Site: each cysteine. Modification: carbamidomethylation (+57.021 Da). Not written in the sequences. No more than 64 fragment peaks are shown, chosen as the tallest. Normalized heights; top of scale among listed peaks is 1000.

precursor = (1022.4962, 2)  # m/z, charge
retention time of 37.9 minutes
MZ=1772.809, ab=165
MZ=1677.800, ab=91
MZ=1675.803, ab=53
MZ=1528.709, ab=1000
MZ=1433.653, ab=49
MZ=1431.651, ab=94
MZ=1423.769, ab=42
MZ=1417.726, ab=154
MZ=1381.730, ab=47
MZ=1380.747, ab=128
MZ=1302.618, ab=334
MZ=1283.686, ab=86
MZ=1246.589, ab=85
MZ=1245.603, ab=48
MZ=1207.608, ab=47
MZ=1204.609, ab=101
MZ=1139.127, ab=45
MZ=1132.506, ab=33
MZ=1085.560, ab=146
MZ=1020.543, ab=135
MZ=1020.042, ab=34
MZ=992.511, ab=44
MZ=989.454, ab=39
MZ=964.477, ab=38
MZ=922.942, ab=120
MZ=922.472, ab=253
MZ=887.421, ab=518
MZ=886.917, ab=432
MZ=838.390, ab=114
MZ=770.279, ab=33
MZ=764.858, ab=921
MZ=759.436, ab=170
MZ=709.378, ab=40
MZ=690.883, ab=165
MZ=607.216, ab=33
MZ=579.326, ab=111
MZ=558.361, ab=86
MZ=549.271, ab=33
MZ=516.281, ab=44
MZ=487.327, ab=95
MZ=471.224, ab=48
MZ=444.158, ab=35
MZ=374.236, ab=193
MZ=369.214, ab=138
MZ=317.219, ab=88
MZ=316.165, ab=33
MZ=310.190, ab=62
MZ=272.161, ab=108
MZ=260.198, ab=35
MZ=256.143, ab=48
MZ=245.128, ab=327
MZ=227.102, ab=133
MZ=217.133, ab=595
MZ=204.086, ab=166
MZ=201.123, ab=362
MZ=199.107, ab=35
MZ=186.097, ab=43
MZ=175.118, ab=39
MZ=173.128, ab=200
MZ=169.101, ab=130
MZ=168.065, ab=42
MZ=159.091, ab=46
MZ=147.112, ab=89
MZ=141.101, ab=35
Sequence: SLAPFPEGCYYSNALGGLK
Certainty: firm, 99%
Mods: only the fixed ones; Elemental formula: C93H138N22O28S; Monoisotopic mass: 2042.9772 Da; Share of listed intensity explained: 73%; Neutral mass: 2042.978 Da; Order not shown by the fragments: S1-L2, S12-N13
Peaks accounted for:
147.112,y1+
173.128,a2+
199.107,int PE-CO
201.123,b2+
217.133,int PF-CO
227.102,int PE
245.128,int PF
260.198,y2+
272.161,b3+
316.165,int APF
317.219,y3+
369.214,b4+
374.236,y4+
444.158,int PEGC
471.224,int PFPE
487.327,y5+
516.281,b5+
558.361,y6+
607.216,int PEGCY
759.436,y8+
764.858,y14++
770.279,int PEGCYY
838.390,y15++
886.917,y16++
887.421,y16++ 13C
1085.560,y10+
1245.603,y11+
1302.618,y12+
1431.651,y13+
1528.709,y14+
1675.803,y15+
1772.809,y16+

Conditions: Sample species: Musa AAB Group. Proteins were proteolysed with trypsin. Data were collected on Q Exactive.